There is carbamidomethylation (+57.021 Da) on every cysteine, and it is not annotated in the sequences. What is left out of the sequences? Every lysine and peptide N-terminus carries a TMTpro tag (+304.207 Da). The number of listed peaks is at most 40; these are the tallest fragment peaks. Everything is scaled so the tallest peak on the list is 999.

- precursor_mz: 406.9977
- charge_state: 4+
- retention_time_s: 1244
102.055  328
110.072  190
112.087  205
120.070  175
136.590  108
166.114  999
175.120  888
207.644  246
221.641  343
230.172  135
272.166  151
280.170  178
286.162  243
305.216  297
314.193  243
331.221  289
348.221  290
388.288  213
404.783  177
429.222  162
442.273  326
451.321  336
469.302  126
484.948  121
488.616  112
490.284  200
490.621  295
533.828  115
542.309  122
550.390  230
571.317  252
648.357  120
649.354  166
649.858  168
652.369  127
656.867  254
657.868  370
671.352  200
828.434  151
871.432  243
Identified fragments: 166.114 y2++, 175.120 y1+, 102.055 E immonium, 305.216 cleaved tag, 331.221 y2+, 314.193 y2-NH3+, 871.432 y7-NH3+, 112.087 R-NH3 immonium, 671.352 y5-NH3+, 280.170 y4++, 404.783 b2++, 429.222 y3-NH3+, 469.302 b3++, 542.309 y4-NH3+, 533.828 b4++
Putative IDs: {"KAEELDRR": "99%"}
Modified residues: only the fixed ones
Molecular formula: C57[13C]14H123N17[15N]4O21
Matched intensity: 46%
Bonds covered: 5 of 7
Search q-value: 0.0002
Neutral mass: 1623.962 Da
Stretches of unproven order: K1-A2, L5-D6

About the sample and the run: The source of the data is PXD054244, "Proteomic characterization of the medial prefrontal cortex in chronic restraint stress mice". The sample analysed here came from Mus musculus. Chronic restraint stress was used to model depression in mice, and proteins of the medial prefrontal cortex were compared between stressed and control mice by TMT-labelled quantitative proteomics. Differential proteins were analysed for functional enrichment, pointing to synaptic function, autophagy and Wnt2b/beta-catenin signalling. Experimental condition: material: medial prefrontal cortex. The proteins underwent trypsin digestion. Spectra from Orbitrap Fusion Lumos.